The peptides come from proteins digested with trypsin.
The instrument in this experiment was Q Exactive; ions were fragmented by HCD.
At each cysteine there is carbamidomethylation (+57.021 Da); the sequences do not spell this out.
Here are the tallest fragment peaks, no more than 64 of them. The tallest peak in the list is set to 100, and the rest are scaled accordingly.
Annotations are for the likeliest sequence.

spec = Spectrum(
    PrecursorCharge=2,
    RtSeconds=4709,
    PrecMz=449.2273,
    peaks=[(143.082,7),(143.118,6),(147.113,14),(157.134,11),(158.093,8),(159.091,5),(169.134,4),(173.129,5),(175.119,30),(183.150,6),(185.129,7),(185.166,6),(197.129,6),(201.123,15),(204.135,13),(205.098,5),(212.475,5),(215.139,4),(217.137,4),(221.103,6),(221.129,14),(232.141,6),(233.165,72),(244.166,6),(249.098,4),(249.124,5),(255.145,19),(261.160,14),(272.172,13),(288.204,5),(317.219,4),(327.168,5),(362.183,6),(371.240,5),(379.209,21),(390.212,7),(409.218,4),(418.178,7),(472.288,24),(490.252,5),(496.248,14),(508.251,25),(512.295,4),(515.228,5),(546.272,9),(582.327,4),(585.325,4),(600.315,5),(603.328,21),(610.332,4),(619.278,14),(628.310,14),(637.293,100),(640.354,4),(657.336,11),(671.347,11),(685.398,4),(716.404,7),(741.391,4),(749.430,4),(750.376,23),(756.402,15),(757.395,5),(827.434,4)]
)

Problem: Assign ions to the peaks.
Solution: 175.119: y1+ +R, 232.141: y2+ +G, 379.209: y3+ +F, 508.251: y4+ +E, 637.293: y5+ +E, 750.376: y6+ +L, 261.160: b2+ +FL, 158.093: y1-NH3+, 362.183: y3-NH3+, 619.278: y5-H2O+, 233.165: a2+, 205.098: FG internal

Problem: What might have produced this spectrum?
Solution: {"FLEEFGR": 0.99}
Likely also present: KCEPIIMTVPR, 3+, precursor 448.58. Ions: 272.172: y2+, 371.240: y3+, 418.178: b3+, 472.288: y4+, 515.228: b4+, 603.328: y5+, 628.310: b5+, 741.391: b6+